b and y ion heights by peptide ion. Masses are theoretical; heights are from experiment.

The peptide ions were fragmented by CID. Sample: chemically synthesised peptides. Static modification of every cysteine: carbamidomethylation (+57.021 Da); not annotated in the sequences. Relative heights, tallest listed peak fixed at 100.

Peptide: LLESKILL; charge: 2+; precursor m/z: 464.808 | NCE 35
(132.10 4%) y1
(227.18 35%) b2
(245.19 31%) y2
(286.18 2%) b5²⁺
(287.20 2%) y5²⁺
(342.72 5%) b6²⁺
(351.72 7%) y6²⁺
(356.22 5%) b3
(358.27 5%) y3
(399.26 100%) b7²⁺
(408.27 36%) y7²⁺
(443.25 73%) b4
(486.36 5%) y4
(571.34 5%) b5
(573.40 15%) y5
(684.43 27%) b6
(702.44 73%) y6
(797.51 44%) b7
(815.52 5%) y7

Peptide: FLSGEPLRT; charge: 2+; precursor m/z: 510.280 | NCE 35
(261.16 29%) b2
(276.17 2%) y2
(348.19 8%) b3
(380.20 2%) y7²⁺
(405.21 2%) b4
(436.75 5%) y8²⁺
(450.75 18%) b8²⁺
(486.30 44%) y4
(534.26 15%) b5
(615.35 5%) y5
(672.37 14%) y6
(744.39 2%) b7
(759.40 100%) y7
(872.48 1%) y8
(900.49 2%) b8

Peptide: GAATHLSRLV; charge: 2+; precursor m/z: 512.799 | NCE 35
(200.10 2%) b3
(219.61 1%) b5²⁺
(231.17 4%) y2
(301.15 5%) b4
(362.73 40%) y6²⁺
(387.27 8%) y3
(397.72 59%) b8²⁺
(413.25 45%) y7²⁺
(438.21 20%) b5
(448.77 34%) y8²⁺
(454.26 100%) b9²⁺
(474.30 54%) y4
(484.29 29%) y9²⁺
(551.29 20%) b6
(587.39 42%) y5
(638.33 6%) b7
(724.45 28%) y6
(794.43 6%) b8
(825.49 9%) y7
(896.53 2%) y8
(907.51 3%) b9

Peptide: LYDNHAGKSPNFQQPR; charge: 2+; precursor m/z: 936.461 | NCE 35
(272.17 1%) y2
(392.18 1%) b3
(400.23 4%) y3
(528.29 5%) y4
(551.29 2%) y9²⁺
(599.29 4%) b11²⁺
(615.32 11%) y11²⁺
(643.28 21%) b5
(675.36 6%) y5
(683.85 22%) y12²⁺
(714.32 35%) b6
(736.85 2%) b13²⁺
(740.87 67%) y13²⁺
(771.34 14%) b7
(789.40 11%) y6
(798.39 17%) y14²⁺
(800.88 1%) b14²⁺
(879.92 9%) y15²⁺
(886.45 75%) y7
(899.44 45%) b8
(973.48 100%) y8
(986.47 9%) b9
(1083.52 2%) b10
(1101.58 17%) y9
(1158.60 60%) y10
(1197.56 5%) b11
(1229.64 42%) y11
(1344.63 4%) b12
(1366.70 4%) y12
(1472.69 3%) b13
(1600.75 6%) b14

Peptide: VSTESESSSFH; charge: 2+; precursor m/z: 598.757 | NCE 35
(187.11 8%) b2
(288.16 7%) b3
(303.15 2%) y2
(390.18 15%) y3
(417.20 6%) b4
(477.21 19%) y4
(504.23 6%) b5
(505.71 100%) y9²⁺
(564.24 27%) y5
(633.27 7%) b6
(693.28 21%) y6
(720.30 7%) b7
(780.32 58%) y7
(807.34 6%) b8
(894.37 1%) b9
(909.36 22%) y8
(1010.41 70%) y9
(1041.44 2%) b10